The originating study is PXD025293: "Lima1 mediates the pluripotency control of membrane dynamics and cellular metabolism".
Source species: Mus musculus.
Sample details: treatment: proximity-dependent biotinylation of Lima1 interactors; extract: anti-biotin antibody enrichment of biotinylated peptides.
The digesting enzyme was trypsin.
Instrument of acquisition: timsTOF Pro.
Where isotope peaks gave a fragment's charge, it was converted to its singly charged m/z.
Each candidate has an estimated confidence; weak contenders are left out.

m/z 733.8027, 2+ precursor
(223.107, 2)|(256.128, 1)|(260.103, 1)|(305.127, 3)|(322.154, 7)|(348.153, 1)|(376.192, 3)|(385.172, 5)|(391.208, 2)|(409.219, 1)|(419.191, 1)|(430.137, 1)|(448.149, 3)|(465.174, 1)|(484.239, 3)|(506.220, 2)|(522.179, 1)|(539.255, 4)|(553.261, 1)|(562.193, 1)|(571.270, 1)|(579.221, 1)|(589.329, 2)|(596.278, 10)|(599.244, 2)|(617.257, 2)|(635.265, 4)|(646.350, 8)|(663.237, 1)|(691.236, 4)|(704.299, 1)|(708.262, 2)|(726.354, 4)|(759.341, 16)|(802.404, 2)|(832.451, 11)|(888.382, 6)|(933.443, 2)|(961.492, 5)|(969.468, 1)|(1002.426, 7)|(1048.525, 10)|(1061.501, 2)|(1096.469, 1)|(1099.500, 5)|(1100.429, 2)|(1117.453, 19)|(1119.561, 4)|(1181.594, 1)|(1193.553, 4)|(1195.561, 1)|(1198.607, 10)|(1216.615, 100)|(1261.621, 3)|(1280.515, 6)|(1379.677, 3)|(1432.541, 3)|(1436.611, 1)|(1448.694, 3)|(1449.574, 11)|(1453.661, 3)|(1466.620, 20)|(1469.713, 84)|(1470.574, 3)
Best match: WYDNEYGYSNR (confidence 99%)
Modified residues: none | Mass error: +0.7 ppm | Share of listed intensity explained: 21% | Bonds covered: 8 of 10 | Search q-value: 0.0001 | Residues the ladder does not order: S9-R11
Peak assignments:
322.154,a2
376.192,y3
465.174,b3
522.179,int(YDNE)
539.255,y4
562.193,b4-17
579.221,b4
596.278,y5
691.236,b5-17
708.262,b5
759.341,y6
888.382,y7
1002.426,y8
1100.429,y9-17
1117.453,y9
1280.515,y10